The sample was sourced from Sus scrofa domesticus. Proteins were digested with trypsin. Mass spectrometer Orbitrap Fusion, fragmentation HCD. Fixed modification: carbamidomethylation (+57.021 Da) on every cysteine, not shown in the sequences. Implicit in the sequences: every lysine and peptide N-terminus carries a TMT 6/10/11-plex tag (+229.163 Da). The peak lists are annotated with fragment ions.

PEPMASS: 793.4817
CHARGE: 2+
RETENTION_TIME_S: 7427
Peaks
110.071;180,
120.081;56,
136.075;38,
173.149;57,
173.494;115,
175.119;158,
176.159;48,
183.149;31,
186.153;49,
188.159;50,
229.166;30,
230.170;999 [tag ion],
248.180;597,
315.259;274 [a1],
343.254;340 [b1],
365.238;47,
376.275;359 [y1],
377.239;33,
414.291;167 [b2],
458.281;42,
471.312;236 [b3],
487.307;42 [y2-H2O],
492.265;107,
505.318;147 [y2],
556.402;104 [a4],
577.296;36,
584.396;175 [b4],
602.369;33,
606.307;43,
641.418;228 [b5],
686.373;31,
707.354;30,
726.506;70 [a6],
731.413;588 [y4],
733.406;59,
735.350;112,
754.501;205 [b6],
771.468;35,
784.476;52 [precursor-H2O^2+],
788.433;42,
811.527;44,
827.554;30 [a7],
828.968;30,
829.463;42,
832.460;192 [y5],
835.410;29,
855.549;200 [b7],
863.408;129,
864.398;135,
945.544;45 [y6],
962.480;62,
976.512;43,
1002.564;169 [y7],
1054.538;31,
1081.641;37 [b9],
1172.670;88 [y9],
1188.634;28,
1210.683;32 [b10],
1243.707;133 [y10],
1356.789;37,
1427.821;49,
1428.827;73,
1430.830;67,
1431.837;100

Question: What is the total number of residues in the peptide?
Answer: It has 11 residues.

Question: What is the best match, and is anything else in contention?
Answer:
1. IAGLGLTPEEK: near certain

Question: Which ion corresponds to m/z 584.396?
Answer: The peak at m/z 584.396 comes from b4, that is, the first 4 residues (IAGL), charge 1+.

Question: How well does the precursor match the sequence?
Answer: The error is -0.3 ppm relative to the theoretical m/z of 793.4819.